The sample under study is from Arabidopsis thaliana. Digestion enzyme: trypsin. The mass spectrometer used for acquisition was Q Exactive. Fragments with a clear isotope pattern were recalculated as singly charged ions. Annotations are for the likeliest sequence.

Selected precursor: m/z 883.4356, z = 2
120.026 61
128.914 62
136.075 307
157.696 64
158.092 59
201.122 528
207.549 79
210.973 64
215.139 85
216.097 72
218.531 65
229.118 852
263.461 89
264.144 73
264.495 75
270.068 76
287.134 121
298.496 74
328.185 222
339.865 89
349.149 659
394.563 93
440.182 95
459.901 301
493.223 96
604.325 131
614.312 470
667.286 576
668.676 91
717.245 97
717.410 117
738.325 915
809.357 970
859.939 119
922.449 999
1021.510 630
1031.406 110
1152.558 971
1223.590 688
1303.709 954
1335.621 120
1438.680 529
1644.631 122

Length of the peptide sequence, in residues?
18 residues.

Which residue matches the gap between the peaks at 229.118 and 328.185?
Measured gap 99.067 versus residue mass 99.068: a match to valine (V).

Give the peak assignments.
493.223,y5
667.286,y7
738.325,y8
809.357,y9
922.449,y10
1021.510,y11
1152.558,y12
1223.590,y13
1438.680,y15
229.118,b2
328.185,b3
614.312,b6
201.122,a2
216.097,internal SQ
287.134,internal SQA

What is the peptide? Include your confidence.
DIVSQAMVLAASSSDGSK
Probability correct: 99%

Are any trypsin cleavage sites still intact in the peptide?
There are none.

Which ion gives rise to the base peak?
The ion at m/z 922.449 is y10, corresponding to the last 10 residues (LAASSSDGSK), charge 1+.